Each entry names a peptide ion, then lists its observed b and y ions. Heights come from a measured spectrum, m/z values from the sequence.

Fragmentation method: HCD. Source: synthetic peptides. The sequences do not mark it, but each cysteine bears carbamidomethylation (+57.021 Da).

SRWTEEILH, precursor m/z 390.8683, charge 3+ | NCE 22
156.077 100 y1
191.626 4 y3²⁺
215.614 4 b3²⁺
244.140 33 b2
256.147 1 y4²⁺
266.137 5 b4²⁺
269.161 67 y2
320.669 1 y5²⁺
330.659 9 b5²⁺
371.193 3 y6²⁺
382.245 46 y3
395.180 4 b6²⁺
430.220 25 b3
511.287 95 y4
531.267 77 b4
542.283 3 y8²⁺
640.330 29 y5
660.310 40 b5
741.378 2 y6
789.353 13 b6

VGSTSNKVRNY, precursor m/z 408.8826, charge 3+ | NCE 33
157.097 16 b2
182.081 5 y1
244.129 1 b3
296.124 6 y2
340.198 5 y5²⁺
387.211 2 b8²⁺
397.219 13 y6²⁺
440.735 31 y7²⁺
452.225 52 y3
491.259 36 y8²⁺
534.775 27 y9²⁺
551.294 88 y4
563.286 100 y10²⁺
674.347 4 b7
679.389 48 y5
793.432 52 y6
880.464 62 y7
981.511 13 y8

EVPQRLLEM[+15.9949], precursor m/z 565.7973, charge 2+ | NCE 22
166.053 7 y1
229.118 7 b2
295.096 5 y2
326.171 1 b3
408.180 1 y3
451.742 100 y7²⁺
454.230 1 b4
483.274 1 b8²⁺
501.276 1 y8²⁺
521.264 1 y4
610.331 1 b5
677.365 2 y5
723.415 1 b6
805.424 1 y6
836.499 4 b7
902.476 23 y7
965.541 3 b8

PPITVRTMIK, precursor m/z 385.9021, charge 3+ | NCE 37
147.113 54 y1
195.113 8 b2
260.197 16 y2
308.197 6 b3
332.711 9 b6²⁺
383.235 7 b7²⁺
391.237 4 y3
409.245 2 b4
424.755 7 y7²⁺
448.755 3 b8²⁺
492.285 6 y4
529.823 2 y9²⁺
648.386 8 y5
747.455 14 y6
765.462 2 b7
848.502 100 y7
961.586 45 y8

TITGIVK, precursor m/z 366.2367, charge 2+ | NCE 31
147.113 19 y1
215.139 19 b2
246.181 39 y2
316.187 1 b3
359.265 4 y3
373.208 1 b4
416.287 12 y4
517.334 100 y5
630.419 8 y6

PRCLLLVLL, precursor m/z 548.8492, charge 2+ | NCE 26
132.102 8 y1
245.186 36 y2
320.684 3 b5²⁺
344.254 3 y3
377.226 26 b6²⁺
426.760 38 b7²⁺
483.302 9 b8²⁺
527.276 2 b4
640.360 11 b5
753.444 47 b6
852.512 100 b7
965.596 14 b8

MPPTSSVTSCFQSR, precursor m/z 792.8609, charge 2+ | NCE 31
175.119 11 y1
229.101 6 b2
262.151 2 y2
326.153 5 b3
390.210 2 y3
537.278 1 y4
630.288 1 y11²⁺
678.814 12 y12²⁺
697.309 3 y5
700.333 1 b7
727.341 100 y13²⁺
784.341 10 y6
885.388 15 y7
984.457 6 y8
1071.489 9 y9
1158.521 11 y10
1259.568 8 y11
1356.621 47 y12
1453.674 1 y13

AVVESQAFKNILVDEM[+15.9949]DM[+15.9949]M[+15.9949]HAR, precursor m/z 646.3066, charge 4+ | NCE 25
171.113 29 b2
175.119 3 y1
246.156 2 y2
270.181 6 b3
339.147 2 y5²⁺
428.167 1 y10³⁺
465.862 1 y11³⁺
480.761 2 b9²⁺
534.699 3 y8²⁺
537.783 3 b10²⁺
592.212 12 y9²⁺
594.325 3 b11²⁺
614.314 2 b6
641.747 19 y10²⁺
656.971 2 y16³⁺
698.289 19 y11²⁺
728.668 15 y18³⁺
771.682 30 y19³⁺
792.313 2 y6
804.705 100 y20³⁺
832.420 4 b8
949.434 4 y15²⁺
960.515 2 b9
1074.558 4 b10
1092.498 3 y18²⁺
1183.418 2 y9
1187.642 2 b11